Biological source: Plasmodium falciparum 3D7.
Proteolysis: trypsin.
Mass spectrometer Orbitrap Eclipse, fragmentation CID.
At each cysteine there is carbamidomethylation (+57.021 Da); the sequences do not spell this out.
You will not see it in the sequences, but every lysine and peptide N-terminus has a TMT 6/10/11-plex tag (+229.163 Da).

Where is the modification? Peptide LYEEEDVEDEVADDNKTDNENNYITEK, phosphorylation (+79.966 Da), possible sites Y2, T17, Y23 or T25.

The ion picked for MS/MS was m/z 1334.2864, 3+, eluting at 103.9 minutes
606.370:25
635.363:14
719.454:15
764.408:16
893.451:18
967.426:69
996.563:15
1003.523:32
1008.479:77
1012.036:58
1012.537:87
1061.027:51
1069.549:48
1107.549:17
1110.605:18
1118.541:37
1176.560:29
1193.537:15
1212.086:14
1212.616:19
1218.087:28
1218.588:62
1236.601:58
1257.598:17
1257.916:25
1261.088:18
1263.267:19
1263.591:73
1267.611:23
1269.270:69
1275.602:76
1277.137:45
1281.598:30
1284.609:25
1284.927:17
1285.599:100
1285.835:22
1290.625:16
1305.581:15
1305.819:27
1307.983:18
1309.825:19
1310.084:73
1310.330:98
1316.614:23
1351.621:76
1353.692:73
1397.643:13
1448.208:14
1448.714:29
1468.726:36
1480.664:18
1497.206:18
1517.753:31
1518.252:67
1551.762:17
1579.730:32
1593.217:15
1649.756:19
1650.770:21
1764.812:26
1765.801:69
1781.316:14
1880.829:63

Checked against y7 at 1110.605, y9 at 1353.692 and y10 at 1468.726: T17 fits, no fit for Y23. ion(s): y3 at 606.370, y9 at 1353.692 and y10 at 1468.726 | fits: T17 | does not fit: T25. T17, not Y2, is consistent with b6 at 1008.479, b9 at 1351.621 and b13 at 1765.801. Site = T17; peptide = LYEEEDVEDEVADDNKT(+79.97)DNENNYITEK.

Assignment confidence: very high
Assigned peaks: 1012.537 (y13-H3PO4^2 iso1) | 1008.479 (b6) | 1351.621 (b9) | 1275.602 (b18-H3PO4^2) | 1353.692 (y9) | 1765.801 (b13) | 1880.829 (b14) | 1218.588 (b8-H2O) | 1012.036 (y13-H3PO4^2) | 1236.601 (b8) | 1061.027 (y13^2) | 1069.549 (y14-H3PO4^2) | 1118.541 (y14^2) | 1468.726 (y10) | 1579.730 (b11) | 1176.560 (b16^2) | 1448.714 (y21-H3PO4^2 iso1) | 1218.087 (b17-H3PO4^2) | 606.370 (y3) | 1316.614 (y18-H2O^2) | 1650.770 (b12) | 893.451 (b5) | 1110.605 (y7) | 1480.664 (b10) | 1497.206 (y21^2) | 1551.762 (y11-H3PO4) | 1107.549 (b7) | 764.408 (b4) | 719.454 (y4) | 996.563 (y6) | 635.363 (b3) | 1448.208 (y21-H3PO4^2)